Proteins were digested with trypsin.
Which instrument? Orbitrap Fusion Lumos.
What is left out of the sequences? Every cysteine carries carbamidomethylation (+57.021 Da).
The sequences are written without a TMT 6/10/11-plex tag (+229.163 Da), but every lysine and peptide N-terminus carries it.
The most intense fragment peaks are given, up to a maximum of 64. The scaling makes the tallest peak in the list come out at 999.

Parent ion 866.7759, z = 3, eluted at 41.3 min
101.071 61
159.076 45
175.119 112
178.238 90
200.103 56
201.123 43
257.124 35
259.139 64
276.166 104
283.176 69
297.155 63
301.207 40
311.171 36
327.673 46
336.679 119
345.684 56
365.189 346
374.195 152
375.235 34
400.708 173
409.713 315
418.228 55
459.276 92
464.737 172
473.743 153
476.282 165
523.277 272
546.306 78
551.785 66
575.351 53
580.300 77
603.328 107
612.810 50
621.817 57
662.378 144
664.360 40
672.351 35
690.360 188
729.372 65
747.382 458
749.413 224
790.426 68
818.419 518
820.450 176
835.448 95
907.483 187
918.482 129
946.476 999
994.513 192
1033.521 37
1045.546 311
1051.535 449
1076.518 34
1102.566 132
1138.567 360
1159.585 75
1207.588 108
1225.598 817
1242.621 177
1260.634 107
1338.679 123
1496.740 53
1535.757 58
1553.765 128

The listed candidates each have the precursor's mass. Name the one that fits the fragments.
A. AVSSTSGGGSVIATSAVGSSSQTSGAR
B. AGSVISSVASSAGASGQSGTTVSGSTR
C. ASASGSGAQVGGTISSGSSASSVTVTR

Final answer: C, ASASGSGAQVGGTISSGSSASSVTVTR.

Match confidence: firm
Matched peaks: 101.071: imm Q | 159.076: internal-SA | 175.119: y1 | 200.103: internal-AQ | 201.123: internal-IS | 257.124: internal-GAQ | 259.139: y2-NH3 | 276.166: y2 | 301.207: b1 | 375.235: y3 | 459.276: b3 | 476.282: y4 | 546.306: b4 | 575.351: y5 | 603.328: b5 | 662.378: y6 | 672.351: b6-H2O | 690.360: b6 | 729.372: b7-H2O | 747.382: b7 | 749.413: y7 | 790.426: a8 | 818.419: b8 | 820.450: y8 | 907.483: y9 | 918.482: a9 | 946.476: b9 | 994.513: y10 | 1033.521: y11-H2O | 1045.546: b10 | 1051.535: y11 | 1102.566: b11 | 1138.567: y12 | 1159.585: b12 | 1207.588: y13-H2O | 1225.598: y13 | 1242.621: b13-H2O | 1260.634: b13 | 1338.679: y14 | 1496.740: y16 | 1535.757: y17-H2O | 1553.765: y17